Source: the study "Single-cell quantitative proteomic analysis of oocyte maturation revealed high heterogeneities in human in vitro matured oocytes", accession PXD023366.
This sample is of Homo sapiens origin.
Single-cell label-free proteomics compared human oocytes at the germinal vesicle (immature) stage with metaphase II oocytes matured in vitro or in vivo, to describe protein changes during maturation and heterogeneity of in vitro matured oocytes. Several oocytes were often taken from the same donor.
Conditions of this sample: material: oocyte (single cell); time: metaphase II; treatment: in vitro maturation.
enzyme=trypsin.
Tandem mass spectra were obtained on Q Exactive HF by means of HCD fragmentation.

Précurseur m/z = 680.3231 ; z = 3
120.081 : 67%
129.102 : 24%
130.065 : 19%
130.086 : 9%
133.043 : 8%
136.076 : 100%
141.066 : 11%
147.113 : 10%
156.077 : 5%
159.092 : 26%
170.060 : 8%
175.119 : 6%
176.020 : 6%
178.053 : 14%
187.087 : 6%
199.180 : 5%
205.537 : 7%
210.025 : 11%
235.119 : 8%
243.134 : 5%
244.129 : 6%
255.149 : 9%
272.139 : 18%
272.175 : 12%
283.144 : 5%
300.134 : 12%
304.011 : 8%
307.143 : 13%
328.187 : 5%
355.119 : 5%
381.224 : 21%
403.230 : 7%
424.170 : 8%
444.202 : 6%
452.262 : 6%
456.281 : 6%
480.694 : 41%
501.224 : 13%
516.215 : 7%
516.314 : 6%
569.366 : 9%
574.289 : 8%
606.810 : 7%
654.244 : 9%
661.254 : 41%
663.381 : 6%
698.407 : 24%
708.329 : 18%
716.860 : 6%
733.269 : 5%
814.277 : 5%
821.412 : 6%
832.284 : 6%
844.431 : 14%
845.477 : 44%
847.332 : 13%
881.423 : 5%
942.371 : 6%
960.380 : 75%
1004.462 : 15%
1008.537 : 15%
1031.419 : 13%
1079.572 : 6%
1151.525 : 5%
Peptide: KDVLIEFYAP(ox)WC(cam)GHC(cam)K
Probability: 0.90
Calculated mass: 2037.9441 Da
Share of listed intensity explained: 70%
Observed mass: 2037.947 Da
What each peak is:
147.113	y1
307.143	y2
444.202	y3
501.224	y4
661.254	y5
847.332	y6
424.170	y6++
960.380	y7
480.694	y7++
1031.419	y8
516.215	y8++
244.129	b2
456.281	b4
569.366	b5
698.407	b6
845.477	b7
1008.537	b8
1079.572	b9
129.102	y1-H2O
130.086	y1-NH3
243.134	internal-IE
272.139	internal-P(ox)W-CO
300.134	internal-P(ox)W
328.187	internal-DVL
355.119	internal-C(cam)GH
654.244	internal-P(ox)WC(cam)GH
814.277	internal-P(ox)WC(cam)GHC(cam)
120.081	immonium F
133.043	immonium C(cam)
136.076	immonium Y
159.092	immonium W